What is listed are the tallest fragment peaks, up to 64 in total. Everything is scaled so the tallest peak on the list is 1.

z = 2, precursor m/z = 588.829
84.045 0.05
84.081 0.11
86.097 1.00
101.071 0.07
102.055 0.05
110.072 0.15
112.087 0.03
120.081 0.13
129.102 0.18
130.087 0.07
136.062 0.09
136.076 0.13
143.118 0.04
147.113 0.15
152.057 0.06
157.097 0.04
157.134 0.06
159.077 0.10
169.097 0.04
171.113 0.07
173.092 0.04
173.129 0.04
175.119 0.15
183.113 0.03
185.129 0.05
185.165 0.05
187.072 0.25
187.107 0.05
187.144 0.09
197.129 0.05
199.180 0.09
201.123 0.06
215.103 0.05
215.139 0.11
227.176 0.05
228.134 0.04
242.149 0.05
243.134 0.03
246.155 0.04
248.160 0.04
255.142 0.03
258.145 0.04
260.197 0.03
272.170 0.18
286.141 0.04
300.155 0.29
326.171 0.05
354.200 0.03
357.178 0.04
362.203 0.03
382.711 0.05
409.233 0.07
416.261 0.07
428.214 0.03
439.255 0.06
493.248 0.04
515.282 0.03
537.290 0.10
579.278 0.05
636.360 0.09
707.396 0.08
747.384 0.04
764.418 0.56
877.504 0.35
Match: DAILGAVQHPR (0.99)
Theoretical neutral mass: 1175.6411 Da
Intensity explained: 65%
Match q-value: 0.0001
Protein match: Kettin homolog (ketn-1, V6CLP5)
Taxon: Caenorhabditis elegans
Observed mass: 1175.643 Da
Stretches of unproven order: D1-A2
Fragment annotation: 175.119 is y1 +R, 272.170 is y2 +P, 409.233 is y3 +H, 537.290 is y4 +Q, 636.360 is y5 +V, 707.396 is y6 +A, 354.200 is y6++, 764.418 is y7 +G, 382.711 is y7++, 877.504 is y8 +L, 439.255 is y8++, 187.072 is b2 +DA, 300.155 is b3 +I, 255.142 is y2-NH3, 747.384 is y7-NH3, 159.077 is a2, 143.118 is int(LG-CO), 157.134 is int(AI-CO), 171.113 is int(LG), 185.129 is int(AI), 199.180 is int(IL-CO), 227.176 is int(IL), 228.134 is int(VQ), 242.149 is int(LGA), 84.045 is Q-NH3 immonium, 86.097 is L/I immonium, 101.071 is Q immonium, 110.072 is H immonium, 112.087 is R-NH3 immonium

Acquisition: Organisms in this study: Caenorhabditis elegans and Homo sapiens. For digestion, trypsin was used. Instrument: Q Exactive HF, HCD.